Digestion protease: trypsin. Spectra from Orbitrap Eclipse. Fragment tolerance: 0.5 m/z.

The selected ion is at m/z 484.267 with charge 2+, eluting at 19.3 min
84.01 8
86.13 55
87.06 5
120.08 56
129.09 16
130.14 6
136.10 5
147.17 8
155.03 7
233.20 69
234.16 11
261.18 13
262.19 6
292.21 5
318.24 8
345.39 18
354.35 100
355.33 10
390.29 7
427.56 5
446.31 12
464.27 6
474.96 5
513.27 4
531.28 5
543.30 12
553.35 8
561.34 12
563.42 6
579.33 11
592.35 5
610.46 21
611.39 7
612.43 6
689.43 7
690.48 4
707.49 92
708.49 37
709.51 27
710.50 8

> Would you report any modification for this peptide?
No, none to report.

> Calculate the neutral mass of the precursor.
966.519 Da, where the mass equals 2 times (m/z − 1.00728).

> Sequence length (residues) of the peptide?
8 residues long.

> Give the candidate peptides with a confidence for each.
LFPGYKDK [99%]

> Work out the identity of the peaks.
- y6++, 354.35
- y6+, 707.49
- a2+, 233.20
- imm F, 120.08
- y6+ 13C, 708.49
- y5+, 610.46
- y6-H2O++ or b6-NH3++, 345.39
- y1-H2O+, 129.09
- b2+, 261.18
- b5-NH3+, 561.34
- y4+, 553.35
- y1+, 147.17
- y5+ 13C, 611.39
- y3+, 390.29
- y2+, 262.19
- imm Y, 136.10
- y5-H2O+, 592.35